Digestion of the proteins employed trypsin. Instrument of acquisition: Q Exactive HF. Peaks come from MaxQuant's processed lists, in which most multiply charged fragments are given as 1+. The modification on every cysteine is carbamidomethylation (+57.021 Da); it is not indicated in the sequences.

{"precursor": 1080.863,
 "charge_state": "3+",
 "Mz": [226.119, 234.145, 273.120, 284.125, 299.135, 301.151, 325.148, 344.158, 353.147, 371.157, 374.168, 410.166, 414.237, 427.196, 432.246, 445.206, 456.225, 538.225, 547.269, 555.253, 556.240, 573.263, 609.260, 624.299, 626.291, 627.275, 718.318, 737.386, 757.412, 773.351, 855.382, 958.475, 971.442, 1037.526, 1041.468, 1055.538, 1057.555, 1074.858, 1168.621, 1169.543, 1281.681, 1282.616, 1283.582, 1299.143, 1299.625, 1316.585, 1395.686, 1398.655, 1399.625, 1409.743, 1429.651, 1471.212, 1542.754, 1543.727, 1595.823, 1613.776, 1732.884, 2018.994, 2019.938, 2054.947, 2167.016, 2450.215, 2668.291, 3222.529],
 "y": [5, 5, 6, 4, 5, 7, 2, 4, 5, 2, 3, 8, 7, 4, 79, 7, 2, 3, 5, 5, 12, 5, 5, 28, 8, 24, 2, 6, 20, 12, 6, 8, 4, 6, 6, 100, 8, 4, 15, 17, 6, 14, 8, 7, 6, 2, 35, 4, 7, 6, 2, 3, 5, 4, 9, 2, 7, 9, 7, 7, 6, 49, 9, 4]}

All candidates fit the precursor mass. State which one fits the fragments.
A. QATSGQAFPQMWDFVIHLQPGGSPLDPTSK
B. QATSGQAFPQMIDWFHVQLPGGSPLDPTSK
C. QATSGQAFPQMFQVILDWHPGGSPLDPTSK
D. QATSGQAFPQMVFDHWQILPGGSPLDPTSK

Candidate D. Series b and y, matched ions: 12 for A, 13 for B, 12 for C and 17 for D.

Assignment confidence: 99%
Ion assignments: 226.119 [int PQ]; 234.145 [y2]; 273.120 [int SGQ]; 284.125 [b3-NH3]; 299.135 [int PGGS]; 301.151 [b3]; 344.158 [int SGQA]; 371.157 [b4-NH3]; 374.168 [int TSGQ]; 414.237 [y4-H2O]; 427.196 [b5-H2O]; 432.246 [y4]; 445.206 [b5]; 456.225 [int PQMV]; 547.269 [y5]; 555.253 [b6-H2O]; 556.240 [b6-NH3]; 573.263 [b6]; 626.291 [b7-H2O]; 627.275 [b7-NH3]; 718.318 [int PQMVFD]; 757.412 [y7]; 773.351 [b8-H2O]; 958.475 [y10]; 971.442 [b17-H2O²⁺]; 1037.526 [y11-H2O]; 1055.538 [y11]; 1074.858 [p-H2O³⁺]; 1168.621 [y12]; 1281.681 [y13]; 1282.616 [b24-NH3²⁺]; 1299.143 [y23²⁺]; 1409.743 [y14]; 1595.823 [y15]; 1732.884 [y16]; 2054.947 [b18-H2O]; 2450.215 [y22]; 2668.291 [y24]